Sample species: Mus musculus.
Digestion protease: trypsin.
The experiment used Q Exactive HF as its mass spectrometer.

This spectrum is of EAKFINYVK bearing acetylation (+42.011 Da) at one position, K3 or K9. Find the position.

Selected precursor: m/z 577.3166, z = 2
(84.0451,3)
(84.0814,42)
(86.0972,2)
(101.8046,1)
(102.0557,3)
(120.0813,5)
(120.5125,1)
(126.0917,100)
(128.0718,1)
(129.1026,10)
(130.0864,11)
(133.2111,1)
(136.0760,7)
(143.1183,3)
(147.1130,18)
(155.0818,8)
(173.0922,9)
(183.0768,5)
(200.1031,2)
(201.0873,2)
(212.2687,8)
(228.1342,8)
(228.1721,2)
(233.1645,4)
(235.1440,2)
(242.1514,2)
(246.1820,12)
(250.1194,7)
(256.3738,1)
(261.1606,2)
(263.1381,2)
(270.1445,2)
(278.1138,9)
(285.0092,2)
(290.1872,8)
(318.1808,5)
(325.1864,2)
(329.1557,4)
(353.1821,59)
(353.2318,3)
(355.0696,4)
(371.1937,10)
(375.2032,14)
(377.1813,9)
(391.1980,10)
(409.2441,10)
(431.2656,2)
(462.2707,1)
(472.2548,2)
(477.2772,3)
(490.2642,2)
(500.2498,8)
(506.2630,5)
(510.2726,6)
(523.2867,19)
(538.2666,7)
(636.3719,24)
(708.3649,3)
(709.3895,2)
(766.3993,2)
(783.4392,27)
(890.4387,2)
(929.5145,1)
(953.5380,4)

The site is K3, that is, EAK[Acetyl]FINYVK. A modification at K3 accounts for y4 at 523.2867, y5 at 636.3719 and y6 at 783.4392, whereas one at K9 does not.

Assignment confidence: high
Annotated peaks:
* 126.0917 = imm K(ac)-NH3
* 353.1821 = b3-H2O
* 84.0814 = imm K-NH3
* 783.4392 = y6
* 636.3719 = y5
* 523.2867 = y4
* 147.1130 = y1
* 375.2032 = int(FIN)
* 246.1820 = y2
* 130.0864 = y1-NH3
* 129.1026 = y1-H2O
* 391.1980 = int(INY)
* 371.1937 = b3
* 409.2441 = y3
* 377.1813 = int(NYV)
* 278.1138 = int(NY)
* 173.0922 = a2
* 290.1872 = int(K[Acetyl]F-CO)
* 500.2498 = b4-H2O
* 228.1342 = int(IN)
* 136.0760 = imm Y
* 250.1194 = int(NY-CO)
* 538.2666 = int(FINY)
* 506.2630 = y4-NH3
* 120.0813 = imm F
* 183.0768 = b2-H2O
* 318.1808 = int(K[Acetyl]F)
* 233.1645 = int(FI-CO)
* 953.5380 = y7
* 102.0557 = a1
* 143.1183 = imm K(ac)
* 84.0451 = imm E-H2O
* 477.2772 = y7 2+
* 86.0972 = imm L/I
* 261.1606 = int(FI)
* 490.2642 = int(INYV)
* 235.1440 = int(YV-CO)
* 228.1721 = y2-H2O
* 890.4387 = b7-H2O
* 242.1514 = int(AK[Acetyl])
* 431.2656 = int(K[Acetyl]FI)
* 263.1381 = int(YV)
* 201.0873 = b2